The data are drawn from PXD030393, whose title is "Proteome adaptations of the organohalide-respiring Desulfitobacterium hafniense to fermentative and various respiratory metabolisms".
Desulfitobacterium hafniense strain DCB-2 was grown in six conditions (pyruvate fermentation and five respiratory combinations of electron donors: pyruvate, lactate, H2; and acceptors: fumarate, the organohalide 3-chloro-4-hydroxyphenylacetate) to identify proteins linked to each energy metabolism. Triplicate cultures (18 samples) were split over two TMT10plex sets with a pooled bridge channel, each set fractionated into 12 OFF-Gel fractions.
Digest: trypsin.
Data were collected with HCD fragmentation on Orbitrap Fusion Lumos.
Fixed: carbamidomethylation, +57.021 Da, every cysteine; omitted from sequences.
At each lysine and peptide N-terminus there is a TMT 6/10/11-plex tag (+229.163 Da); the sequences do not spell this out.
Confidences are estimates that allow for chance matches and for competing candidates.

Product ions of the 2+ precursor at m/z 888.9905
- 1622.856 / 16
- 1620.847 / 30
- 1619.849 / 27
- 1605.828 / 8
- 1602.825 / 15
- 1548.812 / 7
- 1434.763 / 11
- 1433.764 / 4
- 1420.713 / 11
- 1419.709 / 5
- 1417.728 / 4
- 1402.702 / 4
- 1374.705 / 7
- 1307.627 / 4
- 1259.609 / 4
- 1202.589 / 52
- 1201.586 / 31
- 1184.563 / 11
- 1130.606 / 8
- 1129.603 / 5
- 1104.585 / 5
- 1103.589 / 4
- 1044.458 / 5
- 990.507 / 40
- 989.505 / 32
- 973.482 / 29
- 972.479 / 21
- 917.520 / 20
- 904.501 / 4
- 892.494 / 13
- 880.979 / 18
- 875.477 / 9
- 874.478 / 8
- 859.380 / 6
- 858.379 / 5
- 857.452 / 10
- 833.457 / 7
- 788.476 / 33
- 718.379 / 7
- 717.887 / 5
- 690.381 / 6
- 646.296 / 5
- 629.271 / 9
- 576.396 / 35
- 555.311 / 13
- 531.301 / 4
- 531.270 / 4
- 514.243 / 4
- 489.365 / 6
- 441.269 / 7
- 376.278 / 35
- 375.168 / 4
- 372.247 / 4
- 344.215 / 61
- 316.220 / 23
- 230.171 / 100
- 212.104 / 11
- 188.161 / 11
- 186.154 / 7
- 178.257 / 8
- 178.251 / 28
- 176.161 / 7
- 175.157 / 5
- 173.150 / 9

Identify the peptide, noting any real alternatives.
1. NPNYRDPDSIK (confidence 99%)

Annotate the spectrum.
230.17: intact tag, 316.22: a1, 344.22: b1, 375.17: internal PNY, 376.28: y1, 441.27: b2, 489.37: y2, 531.27: internal PNYR, 555.31: b3, 576.40: y3, 646.30: internal PNYRD, 690.38: a4, 718.38: b4, 788.48: y5, 857.45: b5-NH3, 874.48: b5, 972.48: b6-NH3, 989.51: b6, 990.51: b6 isotope, 1184.56: b8-NH3, 1201.59: b8, 1433.76: y10

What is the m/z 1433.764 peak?
The ion at m/z 1433.764 is y10, corresponding to the last 10 residues (PNYRDPDSIK), charge 1+.

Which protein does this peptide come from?
Extracellular solute-binding protein family 5 (Dhaf_3016, B8FZX8), residues 231 to 241.

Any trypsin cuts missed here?
Yes: after R5 (1 in all).

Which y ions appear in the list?
y1, y2, y3, y5 and y10.